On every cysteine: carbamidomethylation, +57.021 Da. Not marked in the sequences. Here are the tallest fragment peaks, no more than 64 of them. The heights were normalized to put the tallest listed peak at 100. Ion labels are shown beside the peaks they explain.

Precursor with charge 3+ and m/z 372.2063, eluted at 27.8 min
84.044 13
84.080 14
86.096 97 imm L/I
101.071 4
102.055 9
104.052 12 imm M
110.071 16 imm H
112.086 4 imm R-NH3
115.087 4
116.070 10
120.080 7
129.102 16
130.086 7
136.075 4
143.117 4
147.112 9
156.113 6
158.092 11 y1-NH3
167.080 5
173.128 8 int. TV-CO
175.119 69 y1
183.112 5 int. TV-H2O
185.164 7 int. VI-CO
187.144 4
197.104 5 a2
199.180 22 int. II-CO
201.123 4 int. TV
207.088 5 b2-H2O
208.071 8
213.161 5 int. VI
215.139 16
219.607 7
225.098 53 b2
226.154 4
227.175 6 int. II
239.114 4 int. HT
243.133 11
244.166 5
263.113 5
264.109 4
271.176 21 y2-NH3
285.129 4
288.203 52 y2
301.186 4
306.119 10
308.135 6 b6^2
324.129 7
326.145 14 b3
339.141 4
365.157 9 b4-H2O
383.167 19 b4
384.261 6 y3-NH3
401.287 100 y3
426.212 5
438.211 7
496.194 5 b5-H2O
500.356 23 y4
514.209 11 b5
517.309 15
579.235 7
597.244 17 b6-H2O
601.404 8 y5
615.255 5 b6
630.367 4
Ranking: {"SHTGMTVIIR": 0.99}
Elemental formula: C47H83N15O14S; Share of listed intensity explained: 72%; Bond coverage: 8 of 9; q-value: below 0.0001; Species: Toxoplasma gondii; Observed mass: 1113.597 Da; Order taken from the database: S1-H2

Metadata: Species: Toxoplasma gondii ME49. Sample conditions: strain: ME49; extract: in-gel tryptic digest. Enzymatic digestion was performed using trypsin. Source instrument: Orbitrap Eclipse.